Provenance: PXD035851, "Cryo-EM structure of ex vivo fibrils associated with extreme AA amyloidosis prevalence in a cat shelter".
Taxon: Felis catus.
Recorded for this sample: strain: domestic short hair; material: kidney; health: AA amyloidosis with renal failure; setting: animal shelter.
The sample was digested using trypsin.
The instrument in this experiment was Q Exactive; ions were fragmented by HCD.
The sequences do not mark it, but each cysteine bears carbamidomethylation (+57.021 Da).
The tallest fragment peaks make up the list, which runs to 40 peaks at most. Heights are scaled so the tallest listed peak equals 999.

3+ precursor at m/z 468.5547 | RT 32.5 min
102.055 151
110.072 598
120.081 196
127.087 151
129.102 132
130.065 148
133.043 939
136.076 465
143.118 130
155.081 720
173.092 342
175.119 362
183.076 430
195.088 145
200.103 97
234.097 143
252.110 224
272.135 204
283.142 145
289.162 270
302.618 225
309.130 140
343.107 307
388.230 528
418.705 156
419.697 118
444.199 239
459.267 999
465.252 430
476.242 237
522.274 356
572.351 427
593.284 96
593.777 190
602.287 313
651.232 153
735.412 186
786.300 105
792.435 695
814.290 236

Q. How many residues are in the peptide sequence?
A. It contains 13 residues.

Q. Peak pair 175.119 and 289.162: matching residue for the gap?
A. Between the peaks lies a gap of 114.043, matching asparagine (N), for which the residue mass is 114.043.

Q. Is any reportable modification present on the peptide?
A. Negative.

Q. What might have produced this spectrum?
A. EACGGHGYLAVNR (confidence 99%)

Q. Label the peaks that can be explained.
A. 102.055: a_1; 110.072: Imm-H; 133.043: Imm-C(cam); 136.076: Imm-Y; 173.092: a_2; 175.119: y_1; 183.076: b_2-H2O; 195.088: int(GH); 252.110: int(GGH); 272.135: y_2-NH3; 289.162: y_2; 309.130: int(GGHG); 343.107: b_3-H2O; 388.230: y_3; 459.267: y_4; 465.252: y_8 2+; 522.274: y_10 2+; 572.351: y_5; 593.777: y_11-NH3 2+; 602.287: y_11 2+; 651.232: b_7-H2O; 735.412: y_6; 792.435: y_7; 814.290: b_8-H2O